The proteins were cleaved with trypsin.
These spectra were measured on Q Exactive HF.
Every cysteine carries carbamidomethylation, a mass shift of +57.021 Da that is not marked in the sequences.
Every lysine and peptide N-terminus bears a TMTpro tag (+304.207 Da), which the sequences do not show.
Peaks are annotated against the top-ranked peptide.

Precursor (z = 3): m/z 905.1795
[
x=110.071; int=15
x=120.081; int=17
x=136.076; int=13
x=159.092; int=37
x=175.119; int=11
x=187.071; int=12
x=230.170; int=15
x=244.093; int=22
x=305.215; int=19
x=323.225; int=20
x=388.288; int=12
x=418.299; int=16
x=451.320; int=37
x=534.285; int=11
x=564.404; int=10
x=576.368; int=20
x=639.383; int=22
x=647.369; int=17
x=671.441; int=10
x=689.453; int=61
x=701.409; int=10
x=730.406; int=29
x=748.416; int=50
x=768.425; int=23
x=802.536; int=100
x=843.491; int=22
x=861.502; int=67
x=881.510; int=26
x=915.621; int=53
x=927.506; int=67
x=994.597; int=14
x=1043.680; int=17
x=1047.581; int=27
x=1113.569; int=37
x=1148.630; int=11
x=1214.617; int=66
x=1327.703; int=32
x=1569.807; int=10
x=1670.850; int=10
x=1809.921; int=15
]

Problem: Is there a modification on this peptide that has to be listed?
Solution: None.

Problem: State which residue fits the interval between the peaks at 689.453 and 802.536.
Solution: The residue matching the gap of 113.083 is leucine or isoleucine (L/I), residue mass 113.084.

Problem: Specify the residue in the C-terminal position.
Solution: Arginine, written R.

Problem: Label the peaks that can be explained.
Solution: y1 +R at 175.119, y5 at 701.409, y7 +PE at 927.506, y9 +GE at 1113.569, y10 +T at 1214.617, y11 +L at 1327.703, y13 +NQ at 1569.807, y14 +T at 1670.850, b1 +I at 418.299, b3 +GT at 576.368, b4 +I at 689.453, b5 +L at 802.536, b6 +I at 915.621, b7 +Q at 1043.680, b4-H2O at 671.441, internal GE at 187.071, imm. H at 110.071, imm. Y at 136.076, whole tag at 305.215

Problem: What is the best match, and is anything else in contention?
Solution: IGTILIQTNQLTGEPELHYLR, 99%

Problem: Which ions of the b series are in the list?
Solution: b1, b3, b4, b5, b6 and b7.

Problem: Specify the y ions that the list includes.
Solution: y1, y5, y7, y9, y10, y11, y13 and y14.